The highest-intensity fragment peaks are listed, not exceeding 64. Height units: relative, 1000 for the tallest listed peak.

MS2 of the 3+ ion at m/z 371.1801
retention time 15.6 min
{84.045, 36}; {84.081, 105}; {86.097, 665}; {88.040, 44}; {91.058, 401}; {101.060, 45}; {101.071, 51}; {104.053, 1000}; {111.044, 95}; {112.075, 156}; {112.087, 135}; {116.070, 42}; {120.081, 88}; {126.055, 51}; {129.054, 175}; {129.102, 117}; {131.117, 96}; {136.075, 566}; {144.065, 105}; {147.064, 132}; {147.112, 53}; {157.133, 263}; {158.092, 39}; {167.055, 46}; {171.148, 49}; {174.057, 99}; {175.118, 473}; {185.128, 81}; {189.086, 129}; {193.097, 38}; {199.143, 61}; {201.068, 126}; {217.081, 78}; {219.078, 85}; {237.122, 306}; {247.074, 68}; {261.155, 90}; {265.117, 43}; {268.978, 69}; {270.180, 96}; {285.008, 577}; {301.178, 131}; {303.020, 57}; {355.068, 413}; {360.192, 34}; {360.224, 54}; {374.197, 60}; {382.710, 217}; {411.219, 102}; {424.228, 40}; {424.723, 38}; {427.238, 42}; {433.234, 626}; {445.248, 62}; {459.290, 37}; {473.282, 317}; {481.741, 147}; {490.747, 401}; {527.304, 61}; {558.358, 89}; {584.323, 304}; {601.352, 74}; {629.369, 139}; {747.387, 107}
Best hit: MDTYGNVRR
Conf.: 99%
Modifications: none; Precursor mass error: -5.0 ppm; Matched intensity: 50%; Protein match: Putative Aminomethyltransferase, glycine cleavage system T protein (NITMOv2_0944, A0A0K2G8U3); Protein's organism: Nitrospira moscoviensis; Precursor neutral mass: 1110.518 Da
Matched peaks: y1 = 175.12, y5 = 601.35, y5(2+) = 301.18, y6(2+) = 382.71, y7(2+) = 433.23, y8(2+) = 490.75, b2 = 247.07, y1-NH3 = 158.09, y4-NH3 = 527.30, y5-NH3 = 584.32, y6-NH3 = 747.39, y6-NH3(2+) = 374.20, y7-H2O(2+) = 424.23, y7-NH3(2+) = 424.72, y8-H2O(2+) = 481.74, a2 = 219.08, DT-CO internal = 189.09, DT internal = 217.08, TY-CO internal = 237.12, TY internal = 265.12, GNVR internal = 427.24, imm D = 88.04, imm M = 104.05, imm R-NH3 = 112.09, imm Y = 136.08

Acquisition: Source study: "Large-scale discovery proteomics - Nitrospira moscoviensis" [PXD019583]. In terms of species, the sample is from Nitrospira moscoviensis. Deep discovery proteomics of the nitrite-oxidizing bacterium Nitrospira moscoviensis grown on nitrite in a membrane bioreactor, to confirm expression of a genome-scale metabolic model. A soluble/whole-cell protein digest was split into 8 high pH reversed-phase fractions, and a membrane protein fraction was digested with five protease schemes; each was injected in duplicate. Conditions of this sample: run type: fraction series; strain: M-1; genome: NZ_CP011801.1; material: cells; medium: NOB mineral salts medium with nitrite; setting: membrane bioreactor, steady state; extract: soluble protein fraction, high pH reversed-phase fractionated; fraction: high pH fraction 3. The digest was prepared with trypsin. For these measurements the instrument was Q Exactive.